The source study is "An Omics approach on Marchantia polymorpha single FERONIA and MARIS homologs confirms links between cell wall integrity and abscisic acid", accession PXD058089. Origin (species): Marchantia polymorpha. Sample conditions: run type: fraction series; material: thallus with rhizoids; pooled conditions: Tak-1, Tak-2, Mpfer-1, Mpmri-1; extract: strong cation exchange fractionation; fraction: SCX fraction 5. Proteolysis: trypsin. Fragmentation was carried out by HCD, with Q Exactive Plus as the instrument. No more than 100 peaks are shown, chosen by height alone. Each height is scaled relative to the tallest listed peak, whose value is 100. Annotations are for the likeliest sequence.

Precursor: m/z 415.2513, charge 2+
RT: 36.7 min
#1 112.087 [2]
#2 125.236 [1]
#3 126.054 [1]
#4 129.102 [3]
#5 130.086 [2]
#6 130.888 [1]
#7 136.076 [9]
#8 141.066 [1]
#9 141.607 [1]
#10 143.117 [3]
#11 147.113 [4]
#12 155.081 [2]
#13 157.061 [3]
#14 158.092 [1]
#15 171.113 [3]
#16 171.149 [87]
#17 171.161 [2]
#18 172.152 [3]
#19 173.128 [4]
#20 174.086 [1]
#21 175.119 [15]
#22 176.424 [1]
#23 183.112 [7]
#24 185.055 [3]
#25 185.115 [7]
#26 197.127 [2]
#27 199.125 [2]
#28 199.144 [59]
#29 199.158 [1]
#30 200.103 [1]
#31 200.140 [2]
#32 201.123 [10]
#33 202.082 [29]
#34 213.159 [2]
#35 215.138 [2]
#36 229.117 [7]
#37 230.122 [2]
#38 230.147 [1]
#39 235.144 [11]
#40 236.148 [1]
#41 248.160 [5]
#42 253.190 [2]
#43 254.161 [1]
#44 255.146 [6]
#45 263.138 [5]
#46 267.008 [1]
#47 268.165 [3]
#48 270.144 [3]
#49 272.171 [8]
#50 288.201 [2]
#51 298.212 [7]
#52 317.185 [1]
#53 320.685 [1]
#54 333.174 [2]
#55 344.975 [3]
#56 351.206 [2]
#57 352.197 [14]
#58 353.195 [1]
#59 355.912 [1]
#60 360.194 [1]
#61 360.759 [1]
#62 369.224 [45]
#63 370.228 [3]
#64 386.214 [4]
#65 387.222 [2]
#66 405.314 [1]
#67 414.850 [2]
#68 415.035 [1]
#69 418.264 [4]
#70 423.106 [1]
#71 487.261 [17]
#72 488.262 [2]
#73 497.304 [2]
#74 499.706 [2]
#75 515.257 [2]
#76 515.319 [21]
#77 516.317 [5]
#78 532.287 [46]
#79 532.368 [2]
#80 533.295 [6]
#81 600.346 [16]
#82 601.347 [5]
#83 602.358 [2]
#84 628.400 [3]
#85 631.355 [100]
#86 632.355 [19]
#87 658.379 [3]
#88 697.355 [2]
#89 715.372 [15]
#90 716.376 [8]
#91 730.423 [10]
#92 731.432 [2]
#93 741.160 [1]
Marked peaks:
* 175.119 = y1
* 272.171 = y2
* 369.224 = y3
* 532.287 = y4
* 631.355 = y5
* 730.423 = y6
* 199.144 = b2
* 298.212 = b3
* 158.092 = y1-NH3
* 254.161 = y2-H2O
* 255.146 = y2-NH3
* 352.197 = y3-NH3
* 515.257 = y4-NH3
* 171.149 = a2
* 235.144 = VY-CO internal
* 263.138 = VY internal
* 360.194 = VYP internal
* 112.087 = imm. R-NH3
* 136.076 = imm. Y
* 172.152 = a2 iso1
* 236.148 = VY-CO internal iso1
* 370.228 = y3 iso1
* 533.295 = y4 iso1
* 632.355 = y5 iso1
* 731.432 = y6 iso1
Candidate: VVVYPPR
Assignment confidence: 99%
Mods: none; Chemical formula: C40H64N10O9; Calculated monoisotopic mass: 828.4858 Da; Matched intensity: 64%; Bonds covered: 6 of 6; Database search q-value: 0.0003; Measured neutral mass: 828.488 Da; Order taken from the database: none